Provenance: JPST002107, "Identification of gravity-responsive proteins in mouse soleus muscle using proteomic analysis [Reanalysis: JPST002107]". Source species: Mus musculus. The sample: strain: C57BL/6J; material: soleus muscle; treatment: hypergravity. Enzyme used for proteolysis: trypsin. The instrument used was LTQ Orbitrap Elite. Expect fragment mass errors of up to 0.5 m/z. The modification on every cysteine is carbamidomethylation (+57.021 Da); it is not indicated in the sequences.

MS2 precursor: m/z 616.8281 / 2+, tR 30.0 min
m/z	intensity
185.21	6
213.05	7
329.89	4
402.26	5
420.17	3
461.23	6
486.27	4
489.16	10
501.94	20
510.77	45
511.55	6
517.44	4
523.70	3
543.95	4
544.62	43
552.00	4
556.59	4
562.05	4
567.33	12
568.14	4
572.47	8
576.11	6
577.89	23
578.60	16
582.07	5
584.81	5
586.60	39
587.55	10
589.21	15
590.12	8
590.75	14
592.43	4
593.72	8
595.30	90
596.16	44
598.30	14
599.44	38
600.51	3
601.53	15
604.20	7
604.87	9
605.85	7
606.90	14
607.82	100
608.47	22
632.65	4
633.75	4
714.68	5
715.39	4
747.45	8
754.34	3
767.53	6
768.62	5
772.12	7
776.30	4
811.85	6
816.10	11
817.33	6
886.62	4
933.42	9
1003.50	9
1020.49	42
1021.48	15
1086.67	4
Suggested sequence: VLSGEDK(+43.01)SNIK
Confidence: fairly confident
Modified residues: carbamylation on K7 | Error: +0.7 ppm | Explained intensity: 33% | Backbone bonds with an ion: 6 of 10 | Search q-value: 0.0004 | Observed mass: 1231.642 Da | Residues whose order the peaks leave open: G4-E5, D6-K7, S8-I10
Matched peaks: 607.82 (parent-H2O 2+) | 510.77 (y9 2+) | 1020.49 (y9) | 501.94 (y9-H2O 2+) | 1021.48 (y9 M+1) | 567.33 (y10 2+) | 1003.50 (y9-NH3) | 933.42 (y8) | 747.45 (y6) | 213.05 (b2) | 185.21 (a2) | 461.23 (y4) | 486.27 (b5) | 1086.67 (b10) | 754.34 (b7-H2O)